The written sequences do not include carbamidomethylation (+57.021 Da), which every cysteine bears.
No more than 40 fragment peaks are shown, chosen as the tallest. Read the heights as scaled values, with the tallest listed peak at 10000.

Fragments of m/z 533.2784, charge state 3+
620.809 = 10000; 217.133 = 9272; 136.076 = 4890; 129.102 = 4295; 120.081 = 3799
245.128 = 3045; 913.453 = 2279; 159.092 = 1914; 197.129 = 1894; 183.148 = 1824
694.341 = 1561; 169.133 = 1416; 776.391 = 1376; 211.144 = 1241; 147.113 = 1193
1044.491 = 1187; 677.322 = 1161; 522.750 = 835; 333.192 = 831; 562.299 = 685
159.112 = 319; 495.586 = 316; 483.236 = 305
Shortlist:
- LPFPVMHVDTQWK	very strong
Mods: none
Calculated monoisotopic mass: 1596.8123 Da
Precursor error: +0.7 ppm
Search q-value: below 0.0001
Source protein: Sulfate adenylyltransferase subunit 2 (cysD, Q88NA9)
Organism: Pseudomonas putida
Residues the ladder does not order: P4-V5, T10-Q11
Identified fragments: y10²⁺ (620.809) | PF-CO internal (217.133) | y1-H2O (129.102) | F immonium (120.081) | PF internal (245.128) | y7 (913.453) | W immonium (159.092) | PV internal (197.129) | a2 (183.148) | y11²⁺ (694.341) | PV-CO internal (169.133) | y6 (776.391) | b2 (211.144) | y1 (147.113) | y8 (1044.491) | y5 (677.322) | y8²⁺ (522.750) | y2 (333.192) | y4 (562.299) | y12³⁺ (495.586)

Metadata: organism=Pseudomonas putida KT2440. Recorded for this sample: strain: PaW85 (KT2440 isogenic); material: whole cells; genotype: wild type; medium: M9 glucose + casamino acids; time: mid-log phase. Enzymatic digestion was performed using trypsin. The spectra were recorded on LTQ Orbitrap XL.